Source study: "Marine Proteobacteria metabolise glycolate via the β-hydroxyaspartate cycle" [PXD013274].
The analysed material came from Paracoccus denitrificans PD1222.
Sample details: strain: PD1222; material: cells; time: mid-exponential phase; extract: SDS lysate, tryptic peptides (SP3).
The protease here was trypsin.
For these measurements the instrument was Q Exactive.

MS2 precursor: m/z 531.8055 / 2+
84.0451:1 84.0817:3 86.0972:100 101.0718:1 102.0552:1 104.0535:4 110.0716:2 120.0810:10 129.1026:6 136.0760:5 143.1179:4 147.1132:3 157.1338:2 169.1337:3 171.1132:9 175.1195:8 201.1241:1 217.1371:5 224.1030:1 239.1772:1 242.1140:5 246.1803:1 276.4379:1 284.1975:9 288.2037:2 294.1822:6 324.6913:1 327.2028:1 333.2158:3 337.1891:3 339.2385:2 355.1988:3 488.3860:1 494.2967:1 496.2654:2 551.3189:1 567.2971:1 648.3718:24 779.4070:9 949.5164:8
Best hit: IGIMPGSIFK (99%)
Modifications: none
Molecular formula: C50H83N11O12S
Precursor error: +2.0 ppm
Explained intensity: 82%
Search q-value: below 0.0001
Protein: Succinate--CoA ligase [ADP-forming] subunit alpha (sucD, A1AZH6)
Position in protein: 135-144
Residues whose order the peaks leave open: S7-I8
Annotated peaks: 86.0972 = imm(L/I), 648.3718 = y6, 120.0810 = imm(F), 171.1132 = b2, 284.1975 = b3, 779.4070 = y7, 949.5164 = y9, 294.1822 = y2, 129.1026 = y1-H2O, 242.1140 = PGS internal, 104.0535 = imm(M), 143.1179 = a2, 147.1132 = y1, 355.1988 = PGSI internal, 84.0817 = imm(K-NH3), 324.6913 = y6++, 201.1241 = SI internal, 551.3189 = y5, 224.1030 = PGS-H2O internal, 494.2967 = y4